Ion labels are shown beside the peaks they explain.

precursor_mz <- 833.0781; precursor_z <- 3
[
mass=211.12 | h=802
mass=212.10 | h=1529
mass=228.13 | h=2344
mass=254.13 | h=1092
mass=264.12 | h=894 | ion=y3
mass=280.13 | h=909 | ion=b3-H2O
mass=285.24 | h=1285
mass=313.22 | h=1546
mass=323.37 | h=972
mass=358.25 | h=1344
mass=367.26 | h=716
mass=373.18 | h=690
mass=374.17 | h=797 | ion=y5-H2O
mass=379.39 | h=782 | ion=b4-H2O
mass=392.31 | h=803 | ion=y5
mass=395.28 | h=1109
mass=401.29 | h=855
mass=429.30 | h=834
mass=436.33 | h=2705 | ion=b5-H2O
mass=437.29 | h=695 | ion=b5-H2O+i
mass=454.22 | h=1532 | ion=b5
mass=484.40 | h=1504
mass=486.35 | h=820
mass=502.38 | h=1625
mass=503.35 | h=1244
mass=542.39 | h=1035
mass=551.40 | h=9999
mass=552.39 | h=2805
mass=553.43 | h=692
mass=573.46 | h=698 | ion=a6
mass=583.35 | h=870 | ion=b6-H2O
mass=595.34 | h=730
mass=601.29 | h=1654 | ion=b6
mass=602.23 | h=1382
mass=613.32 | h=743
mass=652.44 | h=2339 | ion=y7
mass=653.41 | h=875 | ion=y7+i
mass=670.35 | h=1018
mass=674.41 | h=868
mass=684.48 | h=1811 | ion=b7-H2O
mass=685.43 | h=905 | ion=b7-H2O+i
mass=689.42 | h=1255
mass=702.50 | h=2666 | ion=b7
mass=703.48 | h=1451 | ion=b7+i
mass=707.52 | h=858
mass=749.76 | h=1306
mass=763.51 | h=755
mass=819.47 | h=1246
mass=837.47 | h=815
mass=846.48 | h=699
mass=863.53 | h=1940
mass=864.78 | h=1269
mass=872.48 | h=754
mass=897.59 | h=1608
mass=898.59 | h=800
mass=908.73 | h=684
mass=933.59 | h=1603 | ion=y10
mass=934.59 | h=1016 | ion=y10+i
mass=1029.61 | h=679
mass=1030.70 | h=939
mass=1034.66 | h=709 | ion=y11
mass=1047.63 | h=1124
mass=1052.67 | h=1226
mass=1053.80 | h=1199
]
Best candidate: EAPVGFTPPQLDPNTPSPIFAGSTG
Confidence in the match: good, 90%
Close rivals: nothing close
Chemical formula: C113H169N27O37
Error: -1.9 ppm
Explained intensity: 30%
Cleavages seen: 8 of 24
Measured neutral mass: 2496.212 Da
Specificity: one end was not made by the enzyme

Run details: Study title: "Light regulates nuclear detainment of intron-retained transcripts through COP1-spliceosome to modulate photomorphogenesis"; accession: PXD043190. The material is from Arabidopsis thaliana. Sample conditions: genotype: DCS4 overexpression (Flag tag); treatment: immunoprecipitation bait DCS4 (Flag tag). Enzyme: trypsin. Acquired on Orbitrap Fusion with HCD. Fragments were measured at unit resolution, so match them within 0.5 m/z.